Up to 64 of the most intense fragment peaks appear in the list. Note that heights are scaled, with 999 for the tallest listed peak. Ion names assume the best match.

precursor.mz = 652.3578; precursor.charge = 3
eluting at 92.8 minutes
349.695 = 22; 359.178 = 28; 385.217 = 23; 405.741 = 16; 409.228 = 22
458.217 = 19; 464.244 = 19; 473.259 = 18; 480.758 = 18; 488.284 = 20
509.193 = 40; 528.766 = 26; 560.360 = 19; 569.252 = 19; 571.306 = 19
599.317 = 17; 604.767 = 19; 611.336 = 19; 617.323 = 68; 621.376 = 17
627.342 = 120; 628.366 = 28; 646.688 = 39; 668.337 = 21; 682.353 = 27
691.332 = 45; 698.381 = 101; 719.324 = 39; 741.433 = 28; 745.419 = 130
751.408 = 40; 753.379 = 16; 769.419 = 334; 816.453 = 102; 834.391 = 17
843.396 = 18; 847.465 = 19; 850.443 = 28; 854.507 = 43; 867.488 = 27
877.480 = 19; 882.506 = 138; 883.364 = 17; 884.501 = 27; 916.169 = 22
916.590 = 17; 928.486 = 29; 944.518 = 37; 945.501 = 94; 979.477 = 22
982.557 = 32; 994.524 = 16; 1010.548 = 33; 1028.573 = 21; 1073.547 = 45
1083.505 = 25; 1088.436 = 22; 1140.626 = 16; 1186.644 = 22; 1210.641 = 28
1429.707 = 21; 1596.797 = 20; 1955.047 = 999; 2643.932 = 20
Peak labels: 488.28 (y4), 617.32 (y5), 745.42 (y6), 816.45 (y7), 945.50 (y8), 473.26 (y8²⁺), 1073.55 (y9), 1186.64 (y10), 850.44 (y15²⁺), 385.22 (b3), 627.34 (b5), 698.38 (b6), 349.70 (b6²⁺), 769.42 (b7), 882.51 (b8), 1010.55 (b9), 1210.64 (b11), 1596.80 (b14), 599.32 (y5-H2O), 928.49 (y8-NH3), 464.24 (y8-H2O²⁺), 528.77 (y9-NH3²⁺), 751.41 (b7-H2O), 854.51 (a8), 646.69 (prec-NH3³⁺), 1955.05 (prec)
Candidate: RVELEAALQQ[+0.9840]AKEELAR
Reliability: fairly high
Modified residues: deamidation on Q10
Formula: C83H143N25O29
Calculated mass: 1954.0484 Da
Precursor error: +1.6 ppm
Matched intensity: 74%
Bond coverage: 12 of 16
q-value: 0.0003
Source protein: Keratin, type II cytoskeletal 4 (KRT4, P19013)
Position in protein: 401-417
Taxon: Homo sapiens

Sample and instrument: The sample analysed here came from Homo sapiens. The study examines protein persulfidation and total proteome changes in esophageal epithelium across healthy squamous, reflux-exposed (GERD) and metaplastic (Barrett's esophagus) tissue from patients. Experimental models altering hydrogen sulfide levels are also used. Conditions of this sample: material: esophageal biopsy. The sample was digested using trypsin. Instrument used: timsTOF Pro 2.